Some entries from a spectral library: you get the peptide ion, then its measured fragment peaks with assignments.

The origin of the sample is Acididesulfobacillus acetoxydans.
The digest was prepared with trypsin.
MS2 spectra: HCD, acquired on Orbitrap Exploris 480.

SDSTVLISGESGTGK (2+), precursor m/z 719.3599
125.23   9
129.10   33 [y1-H2O+]
185.16   14 [VL-CO internal]
203.07   12 [b2+]
204.13   18 [y2+]
213.16   27 [VL internal]
214.16   11
270.14   13
276.17   13
355.12   17
373.13   33 [b4-H2O+]
444.21   12
449.23   26 [y5+]
454.20   14
472.20   28 [b5-H2O+]
473.20   15
490.22   13 [b5+]
513.22   11
575.32   9
612.78   14
635.30   20 [y7+]
662.80   17
691.46   28
701.36   13
702.33   16
703.34   18
703.74   13
711.35   16
722.34   82 [y8+]
723.33   19
835.42   83 [y9+]
930.47   11
948.51   100 [y10+]
949.49   32
1024.41   13
1047.54   25
1048.56   13
1149.63   12
1189.56   14
1224.53   21
Posterior probability: 99%

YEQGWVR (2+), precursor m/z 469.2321
101.07   12 [immonium Q]
102.06   5 [immonium E]
110.07   8
119.05   3
120.08   7
129.10   13
130.09   5
136.08   100 [immonium Y]
143.12   7
145.10   2
147.05   2
147.11   9
159.09   3 [immonium W]
166.06   5
169.06   3
171.11   2
175.12   25 [y1+]
187.07   2
202.09   5
209.14   3
237.14   7
240.10   2
244.11   2 [GW internal]
247.11   2
257.16   3 [y2-NH3+]
260.20   2
265.12   45 [a2+]
265.16   2
274.19   10 [y2+]
282.15   2
293.11   16 [b2+]
314.17   10
338.18   3
372.17   2 [QGW internal]
418.72   2
419.22   20
426.22   2
437.25   3
438.26   3
454.74   3
460.27   5 [y3+]
460.73   4
490.26   3
517.29   39 [y4+]
565.31   5
566.32   6
571.33   2
578.25   3
603.35   3
627.34   7
628.32   18 [y5-NH3+]
636.35   4
637.35   9
642.40   9
645.35   80 [y5+]
677.31   3
691.33   2
699.37   2
700.38   7
739.36   3
756.38   8 [y6-H2O+]
766.41   4
774.39   39 [y6+]
837.44   3
Posterior probability: 99%

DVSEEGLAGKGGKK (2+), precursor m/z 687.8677
129.10   15 [y1-H2O+]
130.09   8 [y1-NH3+]
147.11   19 [y1+]
187.11   86 [a2+]
187.13   4
189.09   6 [SE-CO internal]
199.07   4 [SE-H2O internal]
215.10   48 [b2+]
217.08   19 [SE internal]
255.15   4
259.09   3 [EE internal]
272.17   15
284.13   14 [b3-H2O+]
302.14   18 [b3+]
326.14   4
332.23   4 [y3+]
346.13   17 [SEE internal]
389.25   16 [y4+]
403.15   4 [SEEG internal]
413.17   16 [b4-H2O+]
428.26   8
431.18   12 [b4+]
463.77   6 [y10-H2O++]
472.78   15 [y10++]
498.22   5
499.31   6
516.23   5
528.30   7 [y11-H2O++]
537.31   14 [y11++]
560.22   8 [b5+]
571.81   11 [y12-H2O++]
572.29   18
573.28   5
574.37   37 [y6+]
580.82   100 [y12++]
580.94   5
612.38   4
617.25   7 [b6+]
623.82   5
624.32   5
630.35   19 [y13++]
635.34   5
645.41   50 [y7+]
669.41   5
670.29   5
678.87   30 [precursor-H2O++]
679.36   32 [precursor-NH3++]
679.85   5
702.32   4
730.33   6 [b7+]
758.49   16 [y8+]
798.46   5
801.36   3 [b8+]
815.51   81 [y9+]
926.55   8 [y10-H2O+]
944.56   53 [y10+]
1014.52   7
1055.60   5 [y11-H2O+]
1073.60   26 [y11+]
1142.62   7 [y12-H2O+]
1160.63   61 [y12+]
1198.95   3
1228.63   8 [b13+]
1229.62   6
Posterior probability: 99%

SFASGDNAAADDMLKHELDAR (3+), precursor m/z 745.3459
110.07   11 [immonium H]
120.08   12 [immonium F]
129.10   20
136.08   5
147.11   5
159.08   5 [AS internal]
175.12   8 [y1+]
207.09   4
207.11   100 [a2+]
235.11   53 [b2+]
246.16   42 [y2+]
306.15   17 [b3+]
322.19   6
337.19   10
428.14   4
445.18   5
474.27   5 [y4+]
499.18   4
563.81   6
603.31   9 [y5+]
671.82   5 [y11++]
672.33   5
683.70   4
684.02   9
707.34   15 [y12++]
737.40   4
739.70   4
740.37   31 [y6+]
741.39   6
742.86   19 [y13++]
778.39   11 [y14++]
815.41   4
835.40   13 [y15++]
864.45   7
868.47   12 [y7+]
874.47   5
892.93   7
914.44   4
920.99   5
921.44   23 [y17++]
921.93   23
926.47   4
932.50   5
956.47   7
956.98   12
964.95   37 [y18++]
981.55   4 [y8+]
991.46   7 [y19-H2O++]
992.95   4
1000.47   38 [y19++]
1006.50   6
1029.49   4
1107.55   4
1112.60   6 [y9+]
1126.62   9
1127.61   5
1227.62   6 [y10+]
1239.60   4
1342.66   7 [y11+]
1413.69   6 [y12+]
1414.70   6
1484.73   6 [y13+]
1485.75   6 [y13+ M+1]
1684.77   3
Posterior probability: 99%